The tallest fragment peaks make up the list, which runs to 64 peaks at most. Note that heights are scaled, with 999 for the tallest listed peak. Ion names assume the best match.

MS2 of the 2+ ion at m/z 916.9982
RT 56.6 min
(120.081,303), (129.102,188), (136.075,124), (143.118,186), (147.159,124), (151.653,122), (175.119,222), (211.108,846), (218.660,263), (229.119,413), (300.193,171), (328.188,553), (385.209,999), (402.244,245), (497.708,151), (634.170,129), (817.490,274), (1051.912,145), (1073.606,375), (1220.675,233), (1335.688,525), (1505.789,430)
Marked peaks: 385.209 (b_4), 211.108 (b_2-H2O), 328.188 (b_3), 1335.688 (y_13), 1505.789 (y_15), 229.119 (b_2), 1073.606 (y_11), 120.081 (imm. F), 817.490 (y_8), 402.244 (y_4), 1220.675 (y_12), 175.119 (y_1), 300.193 (a_3)
Candidates, best first:
1. [+42.0106]-SVVGIDFGAQSTKVGVAR (confidence 0.99)
Molecular formula: C80H133N23O26; Calculated monoisotopic mass: 1831.9792 Da; Mass error: +1.4 ppm; Matched intensity: 80%; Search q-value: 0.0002; Order taken from the database: S1-V2, G8-Q10, S11-V14, G15-A17

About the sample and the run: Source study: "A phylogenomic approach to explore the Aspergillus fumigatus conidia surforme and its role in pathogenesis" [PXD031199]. Sample conditions: material: conidial surface peptides (trypsin shaving); medium: potato dextrose agar. For digestion, trypsin was used. The experiment used Q Exactive HF as its mass spectrometer.